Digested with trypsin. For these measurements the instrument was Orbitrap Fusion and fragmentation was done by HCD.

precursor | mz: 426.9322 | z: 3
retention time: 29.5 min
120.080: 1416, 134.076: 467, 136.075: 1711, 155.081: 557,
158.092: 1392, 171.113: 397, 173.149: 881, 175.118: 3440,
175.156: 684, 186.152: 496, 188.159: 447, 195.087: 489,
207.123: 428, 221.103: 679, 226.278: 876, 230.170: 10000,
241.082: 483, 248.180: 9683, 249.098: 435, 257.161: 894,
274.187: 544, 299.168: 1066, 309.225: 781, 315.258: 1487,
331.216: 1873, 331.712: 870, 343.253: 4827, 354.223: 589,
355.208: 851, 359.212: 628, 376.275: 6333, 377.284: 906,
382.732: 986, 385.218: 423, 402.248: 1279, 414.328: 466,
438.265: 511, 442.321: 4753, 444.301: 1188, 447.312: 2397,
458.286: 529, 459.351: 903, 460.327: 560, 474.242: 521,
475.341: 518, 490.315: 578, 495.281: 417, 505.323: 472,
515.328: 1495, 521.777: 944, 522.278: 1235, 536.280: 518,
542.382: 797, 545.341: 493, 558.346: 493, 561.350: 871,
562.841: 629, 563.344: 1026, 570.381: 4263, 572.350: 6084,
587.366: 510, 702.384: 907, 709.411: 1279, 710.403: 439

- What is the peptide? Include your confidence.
  #1 (tmt)-LVQHGLQVR | 0.99

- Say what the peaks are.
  {"230.170": "cleaved tag", "572.350": "y5", "343.253": "b1", "442.321": "b2", "570.381": "b3", "175.118": "y1", "515.328": "y4", "315.258": "a1", "158.092": "y1-NH3", "402.248": "y3", "709.411": "y6", "299.168": "GLQ internal", "382.732": "b5^2+", "257.161": "y2-NH3", "355.208": "y6^2+", "542.382": "a3", "354.223": "b4^2+", "274.187": "y2", "414.328": "a2", "385.218": "y3-NH3"}

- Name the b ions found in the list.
  b1, b2, b3, b4 and b5.